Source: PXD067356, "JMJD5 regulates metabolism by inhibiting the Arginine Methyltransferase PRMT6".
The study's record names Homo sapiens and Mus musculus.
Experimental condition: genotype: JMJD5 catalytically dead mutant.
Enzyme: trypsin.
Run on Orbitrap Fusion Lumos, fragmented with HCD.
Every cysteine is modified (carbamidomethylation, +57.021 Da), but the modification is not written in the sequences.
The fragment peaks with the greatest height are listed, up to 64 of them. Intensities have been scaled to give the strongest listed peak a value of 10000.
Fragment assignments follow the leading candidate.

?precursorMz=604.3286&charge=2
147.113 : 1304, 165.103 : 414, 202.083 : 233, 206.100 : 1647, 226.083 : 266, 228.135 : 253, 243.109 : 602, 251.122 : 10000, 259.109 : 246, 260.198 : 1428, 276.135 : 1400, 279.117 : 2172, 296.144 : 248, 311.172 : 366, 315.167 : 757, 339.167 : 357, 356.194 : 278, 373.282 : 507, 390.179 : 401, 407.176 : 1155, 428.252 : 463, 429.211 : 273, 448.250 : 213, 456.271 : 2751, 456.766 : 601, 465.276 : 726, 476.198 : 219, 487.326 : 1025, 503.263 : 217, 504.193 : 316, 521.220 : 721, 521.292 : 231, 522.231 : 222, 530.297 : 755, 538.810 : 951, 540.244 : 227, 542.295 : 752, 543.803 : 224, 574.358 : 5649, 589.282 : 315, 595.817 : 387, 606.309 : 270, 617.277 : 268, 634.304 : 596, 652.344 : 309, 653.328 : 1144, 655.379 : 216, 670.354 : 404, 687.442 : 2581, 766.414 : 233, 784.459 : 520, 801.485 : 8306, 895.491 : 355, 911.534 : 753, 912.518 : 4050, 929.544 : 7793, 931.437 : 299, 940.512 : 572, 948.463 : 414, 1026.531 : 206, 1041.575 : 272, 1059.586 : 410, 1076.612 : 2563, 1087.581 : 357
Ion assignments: 147.113 (y1 +K), 260.198 (y2 +I), 373.282 (y3 +I), 487.326 (y4 +N), 574.358 (y5 +S), 687.442 (y6 +I), 801.485 (y7 +N), 929.544 (y8 +Q), 465.276 (y8++), 1076.612 (y9 +F), 538.810 (y9++), 279.117 (b2 +MF), 407.176 (b3 +Q), 521.220 (b4 +N), 634.304 (b5 +I), 948.463 (b8 +SNI), 784.459 (y7-NH3), 911.534 (y8-H2O), 912.518 (y8-NH3), 456.271 (y8-H2O++), 456.766 (y8-NH3++), 1059.586 (y9-NH3), 530.297 (y9-NH3++), 504.193 (b4-NH3), 617.277 (b5-NH3), 931.437 (b8-NH3), 251.122 (a2), 606.309 (a5), 595.817 (p-NH3++), 202.083 (int(SN)), 228.135 (int(NI)), 243.109 (int(QN)), 276.135 (int(FQ)), 315.167 (int(NIS)), 356.194 (int(QNI)), 390.179 (int(FQN)), 428.252 (int(ISNI)), 429.211 (int(NISN)), 503.263 (int(FQNI))
Peptide candidates:
1. MFQNISNIIK: 0.99
Chemical formula: C54H90N14O15S
Calculated mass: 1206.6431 Da
Precursor error: -0.4 ppm
Cleavages seen: 9 of 9
Protein: G-protein coupled receptor-associated sorting protein 2 (GPRASP2, Q96D09)
Residues: 783-792
Taxon: Homo sapiens
Observed mass: 1206.643 Da
Residues the ladder does not order: none